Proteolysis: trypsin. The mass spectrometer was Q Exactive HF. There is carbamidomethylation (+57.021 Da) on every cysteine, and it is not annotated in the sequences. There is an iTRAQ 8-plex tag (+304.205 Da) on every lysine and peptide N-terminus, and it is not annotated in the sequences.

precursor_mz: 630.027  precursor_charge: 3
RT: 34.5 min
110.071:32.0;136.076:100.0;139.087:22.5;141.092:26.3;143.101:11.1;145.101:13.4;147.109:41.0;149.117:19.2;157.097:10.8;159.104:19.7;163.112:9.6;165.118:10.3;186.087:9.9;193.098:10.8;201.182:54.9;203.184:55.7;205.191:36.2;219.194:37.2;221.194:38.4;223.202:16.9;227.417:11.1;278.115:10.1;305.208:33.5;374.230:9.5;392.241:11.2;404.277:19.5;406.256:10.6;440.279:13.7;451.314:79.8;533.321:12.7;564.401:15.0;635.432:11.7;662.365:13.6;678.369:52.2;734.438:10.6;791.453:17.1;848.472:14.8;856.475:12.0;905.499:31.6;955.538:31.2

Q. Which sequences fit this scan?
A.
* TASNIGGYNAAIK | 99%

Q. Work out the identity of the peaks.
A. 451.314: y1, 564.401: y2, 635.432: y3, 406.256: b1, 678.369: b4, 791.453: b5, 848.472: b6, 905.499: b7, 278.115: internal GGY, 136.076: immonium Y, 305.208: cleaved tag

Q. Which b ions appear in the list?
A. b1, b4, b5, b6 and b7.

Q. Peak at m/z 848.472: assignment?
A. The peak at m/z 848.472 comes from b6, that is, the first 6 residues (TASNIG), charge 1+.

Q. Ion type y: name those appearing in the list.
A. y1, y2 and y3.